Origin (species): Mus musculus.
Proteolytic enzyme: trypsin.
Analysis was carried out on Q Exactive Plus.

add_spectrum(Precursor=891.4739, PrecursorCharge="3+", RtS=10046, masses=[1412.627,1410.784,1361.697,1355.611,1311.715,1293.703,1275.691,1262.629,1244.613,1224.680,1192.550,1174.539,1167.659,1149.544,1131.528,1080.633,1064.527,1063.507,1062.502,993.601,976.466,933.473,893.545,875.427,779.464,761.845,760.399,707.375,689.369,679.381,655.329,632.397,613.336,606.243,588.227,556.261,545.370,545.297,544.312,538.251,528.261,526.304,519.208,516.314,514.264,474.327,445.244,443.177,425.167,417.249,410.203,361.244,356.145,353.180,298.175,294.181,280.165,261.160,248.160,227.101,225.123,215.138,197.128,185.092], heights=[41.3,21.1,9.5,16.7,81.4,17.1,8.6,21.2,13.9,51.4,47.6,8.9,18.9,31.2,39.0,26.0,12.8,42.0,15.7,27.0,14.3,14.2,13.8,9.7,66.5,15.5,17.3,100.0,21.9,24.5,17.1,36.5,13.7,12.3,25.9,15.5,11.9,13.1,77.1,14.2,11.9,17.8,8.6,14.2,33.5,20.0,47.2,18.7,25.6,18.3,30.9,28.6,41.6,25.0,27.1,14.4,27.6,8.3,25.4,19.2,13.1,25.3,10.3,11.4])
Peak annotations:
248.16,y2
361.24,y3
474.33,y4
545.37,y5
632.40,y6
779.46,y7
993.60,y9
1080.63,y10
1167.66,y11
1224.68,y12
1311.72,y13
1410.78,y14
185.09,b2
298.18,b3
445.24,b4
544.31,b5
707.38,b6
933.47,b8
1149.54,b10
1262.63,b11
1361.70,b12
1293.70,y13-H2O
280.17,b3-H2O
526.30,b5-H2O
689.37,b6-H2O
1131.53,b10-H2O
1244.61,b11-H2O
417.25,a4
516.31,a5
679.38,a6
197.13,TL-H2O internal
215.14,TL internal
227.10,PE internal
261.16,LF internal
356.15,PEE internal
443.18,PEES internal
519.21,YPEE internal
556.26,PEESL internal
655.33,PEESLV internal
Proposed peptide: PSLFVYPEESLVSGSSTLFSALLTK
Est. probability: 99%
Elemental formula: C124H194N26O39
Theoretical neutral mass: 2671.3997 Da
Precursor mass error: +0.1 ppm
Cleavages seen: 19 of 24
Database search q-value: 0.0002
Source protein: X-ray repair cross-complementing protein 6 (Xrcc6, P23475)
Precursor neutral mass: 2671.400 Da
Residues whose order the peaks leave open: P1-S2, P7-E8, E9-S10, T17-L18, T24-K25